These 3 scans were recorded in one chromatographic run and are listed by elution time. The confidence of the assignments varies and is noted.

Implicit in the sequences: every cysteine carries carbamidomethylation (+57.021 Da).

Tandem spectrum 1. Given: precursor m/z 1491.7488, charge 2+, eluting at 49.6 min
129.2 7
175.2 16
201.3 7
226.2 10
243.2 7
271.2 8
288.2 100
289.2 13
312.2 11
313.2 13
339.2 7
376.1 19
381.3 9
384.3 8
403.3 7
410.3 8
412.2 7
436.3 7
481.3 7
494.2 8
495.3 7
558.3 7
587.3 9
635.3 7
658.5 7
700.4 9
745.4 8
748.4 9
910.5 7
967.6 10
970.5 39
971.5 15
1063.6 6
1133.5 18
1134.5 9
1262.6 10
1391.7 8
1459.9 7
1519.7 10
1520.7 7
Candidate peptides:
1) LM(ox)DLSINKNW(kyn)IDKEEYPQSAAIDLR 0.70
Measured neutral mass: 2981.483 Da
Fragment matches: 175.2 = y1 | 288.2 = y2 | 403.3 = y3 | 587.3 = y5 | 658.5 = y6 | 745.4 = y7 | 970.5 = y9 | 1133.5 = y10 | 1262.6 = y11 | 1391.7 = y12 | 1519.7 = y13 | 376.1 = b3 | 271.2 = y2-NH3 | 243.2 = b2-H2O | 558.3 = b5-H2O | 971.5 = y9 M+1 | 1134.5 = y10 M+1 | 1520.7 = y13 M+1

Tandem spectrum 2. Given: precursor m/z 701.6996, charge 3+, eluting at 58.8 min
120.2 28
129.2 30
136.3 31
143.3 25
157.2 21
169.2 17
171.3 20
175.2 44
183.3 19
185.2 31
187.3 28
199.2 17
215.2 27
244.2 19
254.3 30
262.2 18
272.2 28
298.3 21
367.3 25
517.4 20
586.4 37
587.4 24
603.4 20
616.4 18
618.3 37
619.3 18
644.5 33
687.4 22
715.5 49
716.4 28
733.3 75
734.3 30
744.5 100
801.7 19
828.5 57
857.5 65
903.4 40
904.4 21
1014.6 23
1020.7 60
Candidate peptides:
1) AISM(ox)LAILTGNVGIN(deam)GGNSGAR 0.85
Elemental formula: C87H151N27O31S; Backbone bonds with an ion: 8 of 21; Protein match: Dimethyl sulfoxide reductase DmsA (dmsA, P18775); Measured neutral mass: 2102.077 Da; Order not fixed by the main ion series: A1-I2, M4-A6, I7-V12, G13-I14, G16-N18, S19-A21
Fragment matches: 175.2 = y1 | 618.3 = y7 | 733.3 = y8 | 367.3 = y8++ | 903.4 = y10 | 185.2 = b2 | 272.2 = b3 | 603.4 = b6 | 857.5 = b18++ | 244.2 = a3 | 157.2 = a2 or y1-H2O | 619.3 = y7 M+1 | 734.3 = y8 M+1 | 904.4 = y10 M+1

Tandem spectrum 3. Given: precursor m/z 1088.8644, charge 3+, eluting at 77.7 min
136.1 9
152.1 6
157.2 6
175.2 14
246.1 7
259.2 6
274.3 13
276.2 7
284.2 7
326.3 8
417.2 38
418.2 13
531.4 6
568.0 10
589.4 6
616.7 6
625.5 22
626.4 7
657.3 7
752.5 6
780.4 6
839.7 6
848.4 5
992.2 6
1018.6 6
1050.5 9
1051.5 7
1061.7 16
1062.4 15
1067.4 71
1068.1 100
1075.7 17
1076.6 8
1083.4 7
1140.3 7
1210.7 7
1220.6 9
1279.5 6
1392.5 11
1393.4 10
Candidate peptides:
1) RFPLHEM(ox)RDDVAFQIINDELYLDGNAR isolated at M+1 0.20
2) RFPLHEM(ox)RDDVAFQ(deam)IINDELYLDGNAR 0.10
Measured neutral mass: 3263.571 Da (M+1 peak)
Fragment matches, taking the likeliest candidate: 175.2 = y1 | 246.1 = y2 | 417.2 = y4 | 1050.5 = y9 | 1279.5 = y11 | 326.3 = b5++ | 780.4 = b6 | 1083.4 = b8 | 657.3 = b10++ | 157.2 = y1-H2O | 276.2 = a2 | 752.5 = a6 | 136.1 = Imm-Y | 418.2 = y4 M+1 | 1051.5 = y9 M+1

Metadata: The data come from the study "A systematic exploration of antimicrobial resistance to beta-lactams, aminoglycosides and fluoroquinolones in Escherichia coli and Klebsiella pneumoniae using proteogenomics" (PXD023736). The analysed material came from Escherichia coli. Overnight Mueller-Hinton II broth cultures pelleted; lysis in deoxycholate buffer with heat and sonication, reduction, alkylation, acetone precipitation, trypsin digestion; nano-LC C18 90-min gradient, Orbitrap Fusion Lumos DDA, HCD with ion trap MS/MS. Sample details: material: cell pellet; medium: Mueller-Hinton II broth; time: overnight culture. Proteins were cut into peptides with trypsin. Acquisition details: instrument Orbitrap Fusion Lumos, fragmentation HCD. Fragment masses are of low resolution, good to about 0.5 m/z.